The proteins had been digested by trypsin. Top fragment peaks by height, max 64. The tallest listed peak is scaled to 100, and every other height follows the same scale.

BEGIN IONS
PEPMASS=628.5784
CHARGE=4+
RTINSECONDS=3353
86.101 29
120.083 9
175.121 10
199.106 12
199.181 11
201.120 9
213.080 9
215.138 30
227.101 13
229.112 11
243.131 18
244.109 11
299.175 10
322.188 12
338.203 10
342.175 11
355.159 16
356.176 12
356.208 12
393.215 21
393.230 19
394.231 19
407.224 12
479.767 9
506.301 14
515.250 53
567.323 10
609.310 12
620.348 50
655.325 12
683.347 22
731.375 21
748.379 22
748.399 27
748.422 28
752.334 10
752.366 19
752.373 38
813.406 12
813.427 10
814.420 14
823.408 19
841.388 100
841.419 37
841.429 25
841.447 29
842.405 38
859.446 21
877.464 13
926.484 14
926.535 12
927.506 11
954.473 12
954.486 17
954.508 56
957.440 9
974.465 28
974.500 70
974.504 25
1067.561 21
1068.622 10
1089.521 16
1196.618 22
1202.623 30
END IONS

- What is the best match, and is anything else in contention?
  {"SVRGDPASALLEILDPEQNIAFR": "99%"}

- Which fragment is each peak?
  * 120.083 = immonium F
* 175.121 = y1
* 322.188 = y2
* 342.175 = b7++
* 355.159 = internal-PEQ
* 393.230 = y3
* 506.301 = y4
* 515.250 = b5
* 620.348 = y5
* 683.347 = b7
* 731.375 = y6-NH3
* 748.399 = y6
* 752.366 = b8-H2O
* 823.408 = b9-H2O
* 841.419 = b9
* 859.446 = y7-H2O
* 877.464 = y7
* 954.508 = b10
* 974.504 = y8
* 1089.521 = y9
* 1196.618 = b12
* 1202.623 = y10

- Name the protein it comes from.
  Lon protease (lon, Q9ZJL3, Helicobacter pylori), residues 442 to 464.

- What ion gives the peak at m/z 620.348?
  The peak at m/z 620.348 comes from y5, that is, the last 5 residues (NIAFR), charge 1+.

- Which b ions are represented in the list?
  b5, b7, b9, b10 and b12.